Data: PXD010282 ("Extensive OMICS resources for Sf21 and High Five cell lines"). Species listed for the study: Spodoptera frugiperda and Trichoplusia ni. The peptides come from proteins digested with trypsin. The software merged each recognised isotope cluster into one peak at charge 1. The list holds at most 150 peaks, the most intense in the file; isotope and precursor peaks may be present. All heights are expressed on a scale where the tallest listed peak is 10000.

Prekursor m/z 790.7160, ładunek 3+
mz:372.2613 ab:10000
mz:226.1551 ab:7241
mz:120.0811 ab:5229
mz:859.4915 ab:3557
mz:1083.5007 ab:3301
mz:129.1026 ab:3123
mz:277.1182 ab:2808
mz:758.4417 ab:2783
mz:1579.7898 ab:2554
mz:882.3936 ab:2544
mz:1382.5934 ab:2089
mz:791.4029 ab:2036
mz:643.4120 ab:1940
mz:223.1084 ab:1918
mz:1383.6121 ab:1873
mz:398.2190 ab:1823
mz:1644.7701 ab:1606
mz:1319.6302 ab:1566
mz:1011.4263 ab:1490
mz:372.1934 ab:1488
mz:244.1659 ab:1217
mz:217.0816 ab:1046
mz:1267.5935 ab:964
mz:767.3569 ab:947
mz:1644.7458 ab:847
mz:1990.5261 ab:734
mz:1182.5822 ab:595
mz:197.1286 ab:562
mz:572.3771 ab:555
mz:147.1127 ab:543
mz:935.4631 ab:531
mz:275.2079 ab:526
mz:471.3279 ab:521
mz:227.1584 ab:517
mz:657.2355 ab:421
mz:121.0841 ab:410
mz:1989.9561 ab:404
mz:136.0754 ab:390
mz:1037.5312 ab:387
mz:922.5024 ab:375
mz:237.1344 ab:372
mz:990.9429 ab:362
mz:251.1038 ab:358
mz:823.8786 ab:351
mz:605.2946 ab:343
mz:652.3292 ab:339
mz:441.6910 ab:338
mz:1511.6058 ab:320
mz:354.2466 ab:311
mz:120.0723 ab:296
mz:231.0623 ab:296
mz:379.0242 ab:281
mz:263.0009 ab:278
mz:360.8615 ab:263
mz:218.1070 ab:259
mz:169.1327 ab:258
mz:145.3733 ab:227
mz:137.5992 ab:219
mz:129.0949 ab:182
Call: [-17.0265]-QLFEPKPVDDDDETDATVPKK (99%)
Mods: cyclisation to pyroglutamate on the N-terminus; Calculated mass: 2369.1275 Da; Mass error: -0.5 ppm; Bonds covered: 15 of 20; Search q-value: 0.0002; Protein's organism: Trichoplusia ni; Observed mass: 2369.126 Da; Residues whose order the peaks leave open: Q1-F3, P5-K6, P7-V8
Matched peaks: 147.1127: y_1; 275.2079: y_2; 372.2613: y_3; 471.3279: y_4; 572.3771: y_5; 643.4120: y_6; 758.4417: y_7; 859.4915: y_8; 1644.7701: y_15; 935.4631: y_17(2+); 372.1934: b_3; 922.5024: b_8; 1037.5312: b_9; 1267.5935: b_11; 1382.5934: b_12; 129.1026: y_1-18; 990.9429: b_18-18(2+); 197.1286: a_2; 217.0816: internal TD; 226.1551: internal PK; 231.0623: internal DD; 277.1182: internal FE; 652.3292: internal PKPVDD; 657.2355: internal PVDDDD; 120.0811: imm. F; 121.0841: imm. F iso1; 227.1584: internal PK iso1